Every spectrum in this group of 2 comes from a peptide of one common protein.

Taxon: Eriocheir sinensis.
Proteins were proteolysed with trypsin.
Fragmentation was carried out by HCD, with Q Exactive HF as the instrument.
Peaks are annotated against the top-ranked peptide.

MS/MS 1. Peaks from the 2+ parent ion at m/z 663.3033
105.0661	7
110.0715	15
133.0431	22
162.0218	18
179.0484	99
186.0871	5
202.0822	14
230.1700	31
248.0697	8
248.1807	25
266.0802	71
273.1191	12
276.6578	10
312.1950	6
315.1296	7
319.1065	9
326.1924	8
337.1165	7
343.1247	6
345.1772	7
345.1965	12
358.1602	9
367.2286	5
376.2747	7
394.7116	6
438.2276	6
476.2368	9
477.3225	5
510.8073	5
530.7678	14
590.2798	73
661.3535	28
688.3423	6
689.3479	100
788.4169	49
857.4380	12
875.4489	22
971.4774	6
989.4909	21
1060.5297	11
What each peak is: y1 at 179.0484, y2 at 266.0802, y3 at 337.1165, b1 at 345.1965, b2 at 476.2368, b3 at 590.2798, b4 at 689.3479, b5 at 788.4169, b6 at 875.4489, b7 at 989.4909, b8 at 1060.5297, y2-H2O at 248.0697, y3-H2O at 319.1065, b6-H2O at 857.4380, b7-H2O at 971.4774, a4 at 661.3535, int NA at 186.0871, int SN at 202.0822, int SNA at 273.1191, immonium C(cam) at 133.0431, cleaved tag at 230.1700
Assignment: [TMT6plex]-DMNVVSNASC[Carbamidomethyl]
Estimated probability: 0.99

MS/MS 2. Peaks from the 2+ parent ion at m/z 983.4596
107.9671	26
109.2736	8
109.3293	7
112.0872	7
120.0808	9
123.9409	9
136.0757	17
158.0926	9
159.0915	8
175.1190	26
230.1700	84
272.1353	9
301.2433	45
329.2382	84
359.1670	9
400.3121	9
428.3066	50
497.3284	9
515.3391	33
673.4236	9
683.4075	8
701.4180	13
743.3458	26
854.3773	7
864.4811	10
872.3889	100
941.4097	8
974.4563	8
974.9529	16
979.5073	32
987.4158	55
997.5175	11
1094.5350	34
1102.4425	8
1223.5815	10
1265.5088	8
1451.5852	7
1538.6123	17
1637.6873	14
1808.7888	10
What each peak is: y1 at 175.1190, y6 at 743.3458, y7 at 872.3889, y8 at 987.4158, y9 at 1102.4425, y10 at 1265.5088, y11 at 1451.5852, y12 at 1538.6123, y13 at 1637.6873, b1 at 329.2382, b2 at 428.3066, b3 at 515.3391, b4 at 701.4180, b5 at 864.4811, b6 at 979.5073, b7 at 1094.5350, b8 at 1223.5815, y1-NH3 at 158.0926, y2-NH3 at 272.1353, y3-NH3 at 359.1670, y7-H2O at 854.3773, b3-H2O at 497.3284, b4-H2O at 683.4075, a1 at 301.2433, a2 at 400.3121, a4 at 673.4236, precursor-H2O^2+ at 974.4563, precursor-NH3^2+ at 974.9529, immonium R-NH3 at 112.0872, immonium F at 120.0808, immonium Y at 136.0757, immonium W at 159.0915, cleaved tag at 230.1700
Assignment: [TMT6plex]-VVSWYDN[Deamidated]EFGYSNR
Estimated probability: 0.99

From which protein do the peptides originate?
Glyceraldehyde-3-phosphate dehydrogenase (D7RF64).

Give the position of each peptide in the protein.
DMNVVSNASC (140-149), VVSWYDNEFGYSNR (307-320).

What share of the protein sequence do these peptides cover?
24 of 333 residues covered (7%).